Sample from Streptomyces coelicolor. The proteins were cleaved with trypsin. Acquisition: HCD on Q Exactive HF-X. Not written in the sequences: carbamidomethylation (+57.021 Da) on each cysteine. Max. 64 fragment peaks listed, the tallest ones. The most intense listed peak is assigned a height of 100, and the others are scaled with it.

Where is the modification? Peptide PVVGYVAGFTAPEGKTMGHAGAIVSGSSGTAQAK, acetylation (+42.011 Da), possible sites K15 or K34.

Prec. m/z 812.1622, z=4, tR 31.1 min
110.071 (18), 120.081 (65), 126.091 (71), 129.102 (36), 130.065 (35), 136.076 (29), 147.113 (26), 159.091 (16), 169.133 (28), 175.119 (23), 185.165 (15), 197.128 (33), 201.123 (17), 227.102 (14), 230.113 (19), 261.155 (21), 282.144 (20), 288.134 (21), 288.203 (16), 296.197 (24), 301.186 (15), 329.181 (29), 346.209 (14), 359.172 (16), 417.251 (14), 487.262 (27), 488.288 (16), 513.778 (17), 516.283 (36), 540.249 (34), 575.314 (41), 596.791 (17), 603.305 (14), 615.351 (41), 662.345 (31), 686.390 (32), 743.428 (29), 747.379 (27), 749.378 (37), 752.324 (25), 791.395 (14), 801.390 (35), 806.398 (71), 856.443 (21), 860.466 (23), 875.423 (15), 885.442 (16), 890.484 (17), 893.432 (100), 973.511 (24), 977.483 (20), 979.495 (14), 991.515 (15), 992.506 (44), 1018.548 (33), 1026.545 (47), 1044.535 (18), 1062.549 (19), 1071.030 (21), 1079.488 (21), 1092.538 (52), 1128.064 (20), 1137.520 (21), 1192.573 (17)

Site assignment: K15 (PVVGYVAGFTAPEGK[+42.0106]TMGHAGAIVSGSSGTAQAK). For y9 at 806.398, y10 at 893.432 and y11 at 992.506, K15 gives a match and placement on K34 gives none.

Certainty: almost certain, 99%
Peak labels: 893.432 is y10, 126.091 is imm. K(ac)-NH3, 806.398 is y9, 120.081 is imm. F, 1092.538 is y23^2+, 992.506 is y11, 615.351 is b6, 575.314 is y6, 749.378 is y8, 129.102 is y1-H2O, 516.283 is b5, 197.128 is b2, 686.390 is b7, 662.345 is y7, 329.181 is y3-NH3, 136.076 is imm. Y, 169.133 is a2, 147.113 is y1, 296.197 is b3, 973.511 is b10-H2O, 1071.030 is b22^2+, 1128.064 is y24^2+, 1062.549 is b11, 230.113 is int GTA, 110.071 is imm. H, 1044.535 is b11-H2O, 890.484 is b9, 201.123 is y2-NH3, 488.288 is a5, 991.515 is b10, 875.423 is y10-H2O, 979.495 is y21^2+, 346.209 is y3, 417.251 is y4, 227.102 is int PE